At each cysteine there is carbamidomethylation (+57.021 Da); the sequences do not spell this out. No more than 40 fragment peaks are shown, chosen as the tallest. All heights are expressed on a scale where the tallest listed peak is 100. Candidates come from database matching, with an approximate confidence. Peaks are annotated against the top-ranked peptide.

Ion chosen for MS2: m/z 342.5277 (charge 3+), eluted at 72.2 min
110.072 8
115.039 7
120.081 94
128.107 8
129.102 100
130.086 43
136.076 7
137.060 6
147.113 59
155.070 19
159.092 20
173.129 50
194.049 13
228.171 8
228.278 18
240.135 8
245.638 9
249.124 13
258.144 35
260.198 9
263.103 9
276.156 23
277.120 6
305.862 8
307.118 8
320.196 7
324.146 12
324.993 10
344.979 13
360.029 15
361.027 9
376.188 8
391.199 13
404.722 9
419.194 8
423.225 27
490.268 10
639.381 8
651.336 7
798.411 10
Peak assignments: 120.081 = F immonium, 129.102 = y1-18, 130.086 = y1-17, 147.113 = y1, 228.171 = b2, 245.638 = b4^2, 249.124 = internal FE-28, 258.144 = y2-18, 263.103 = internal FD, 276.156 = y2, 277.120 = internal FE, 376.188 = internal FDL, 391.199 = internal KFD, 423.225 = y3, 490.268 = b4, 651.336 = y5, 798.411 = y6
Proposed sequence: VKFDLFEK, probability 99%
Modifications: none; Elemental formula: C50H76N10O13; Monoisotopic mass: 1024.5593 Da; Mass error: +1.9 ppm; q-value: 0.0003; Measured neutral mass: 1024.561 Da

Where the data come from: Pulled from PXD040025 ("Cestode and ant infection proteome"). Organism(s): Temnothorax nylanderi. Proteolysis was carried out with trypsin. Fragmentation by HCD; spectra measured on Q Exactive HF.